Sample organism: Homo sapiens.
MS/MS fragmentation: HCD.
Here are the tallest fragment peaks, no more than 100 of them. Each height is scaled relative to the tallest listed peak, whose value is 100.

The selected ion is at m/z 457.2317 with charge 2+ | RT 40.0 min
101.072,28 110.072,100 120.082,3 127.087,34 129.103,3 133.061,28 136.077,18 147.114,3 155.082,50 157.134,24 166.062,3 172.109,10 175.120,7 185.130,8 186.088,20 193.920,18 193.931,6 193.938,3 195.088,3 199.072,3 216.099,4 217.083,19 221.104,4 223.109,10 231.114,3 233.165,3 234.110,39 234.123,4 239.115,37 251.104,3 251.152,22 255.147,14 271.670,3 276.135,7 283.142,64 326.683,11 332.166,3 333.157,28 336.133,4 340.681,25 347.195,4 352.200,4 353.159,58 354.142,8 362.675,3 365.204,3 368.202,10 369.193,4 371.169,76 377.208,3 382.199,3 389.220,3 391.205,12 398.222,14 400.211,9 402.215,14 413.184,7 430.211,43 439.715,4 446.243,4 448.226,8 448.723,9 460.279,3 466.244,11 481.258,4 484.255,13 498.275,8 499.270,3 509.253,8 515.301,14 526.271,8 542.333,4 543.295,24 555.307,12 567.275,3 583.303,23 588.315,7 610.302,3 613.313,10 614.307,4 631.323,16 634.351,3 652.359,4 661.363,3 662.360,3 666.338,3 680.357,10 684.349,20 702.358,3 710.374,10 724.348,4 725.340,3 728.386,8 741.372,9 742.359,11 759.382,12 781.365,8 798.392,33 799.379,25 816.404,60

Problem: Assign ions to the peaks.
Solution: imm(H) (110.072), y3+ (371.169), b3+ (283.142), y7+ (816.404), y3-H2O+ (353.159), b2+ (155.082), b4+ (430.211), y2+ (234.110), internal-HT (239.115), a2+ (127.087), y7-H2O+ (798.392), imm(Q) (101.072), y1+ (133.061), internal-GQF (333.157), b6++ (340.681), y7-NH3+ (799.379), b5+ (543.295), internal-IH (251.152), internal-GQ (186.088), y2-NH3+ (217.083), y5+ (631.323), internal-FIH (398.222), a4+ (402.215), a5+ (515.301), a3+ (255.147), y4+ (484.255), b7++ (391.205), y6+ (759.382), y4-H2O+ (466.244), y6-NH3+ (742.359), b6+ (680.357), y5-H2O+ (613.313), precursor-NH3++ (448.723), y6-H2O+ (741.372), precursor-H2O++ (448.226), y3-NH3+ (354.142), b5-NH3+ (526.271), internal-QF (276.135), b4-NH3+ (413.184), internal-IHT (352.200), a6+ (652.359), y2-H2O+ (216.099), internal-GQFI (446.243), internal-HT-H2O (221.104), b7-H2O++ (382.199), imm(F) (120.082), b6-NH3++ (332.166), internal-QFI (389.220), internal-FIHT (499.270)

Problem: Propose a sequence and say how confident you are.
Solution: PGQFIHTN - firm, 99%